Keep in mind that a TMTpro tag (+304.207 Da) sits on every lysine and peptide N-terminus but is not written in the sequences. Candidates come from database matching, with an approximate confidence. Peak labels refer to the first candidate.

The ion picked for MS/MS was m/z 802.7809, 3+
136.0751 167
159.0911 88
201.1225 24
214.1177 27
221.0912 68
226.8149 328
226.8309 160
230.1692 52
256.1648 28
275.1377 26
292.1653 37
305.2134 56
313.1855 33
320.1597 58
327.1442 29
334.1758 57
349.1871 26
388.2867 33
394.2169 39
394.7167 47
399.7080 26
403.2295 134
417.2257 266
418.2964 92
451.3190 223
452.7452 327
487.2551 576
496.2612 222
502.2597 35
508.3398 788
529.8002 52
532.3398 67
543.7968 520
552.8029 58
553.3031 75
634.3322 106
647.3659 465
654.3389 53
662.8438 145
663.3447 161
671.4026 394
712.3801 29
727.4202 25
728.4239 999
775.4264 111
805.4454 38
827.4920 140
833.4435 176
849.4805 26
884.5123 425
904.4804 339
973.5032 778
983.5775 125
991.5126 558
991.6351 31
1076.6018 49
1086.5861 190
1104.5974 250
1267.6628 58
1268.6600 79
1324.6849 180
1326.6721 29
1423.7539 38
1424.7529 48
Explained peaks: {"451.3190": "y(1)", "508.3398": "y(2)", "671.4026": "y(3)", "728.4239": "y(4)", "827.4920": "y(5)", "884.5123": "y(6)", "983.5775": "y(7)", "418.2964": "b(1)", "532.3398": "b(2)", "647.3659": "b(3)", "833.4435": "b(4)", "904.4804": "b(5)", "991.5126": "b(6)", "1104.5974": "b(7)", "1267.6628": "b(8)", "1324.6849": "b(9)", "1423.7539": "b(10)", "973.5032": "b(6)-H2O", "1086.5861": "b(7)-H2O", "805.4454": "a(4)", "1076.6018": "a(7)", "201.1225": "internal SI", "214.1177": "internal GVG", "221.0912": "internal YG", "256.1648": "internal GVV", "313.1855": "internal GVVG", "320.1597": "internal YGV", "334.1758": "internal IYG", "136.0751": "imm Y", "159.0911": "imm W", "305.2134": "intact tag", "1268.6600": "b(8) 13C", "1424.7529": "b(10) 13C"}
Potential peptides:
1) INDWASIYGVVGVGYGK (95%)
PTMs: only the fixed ones | Elemental formula: C100[13C]14H174N22[15N]4O30 | Error: -1.3 ppm | Matched intensity: 65% | Bond coverage: 16 of 16 | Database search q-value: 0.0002 | Neutral mass: 2405.321 Da | Order not shown by the fragments: none

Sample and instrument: The digestion used trypsin. The instrument used was Orbitrap Fusion Lumos.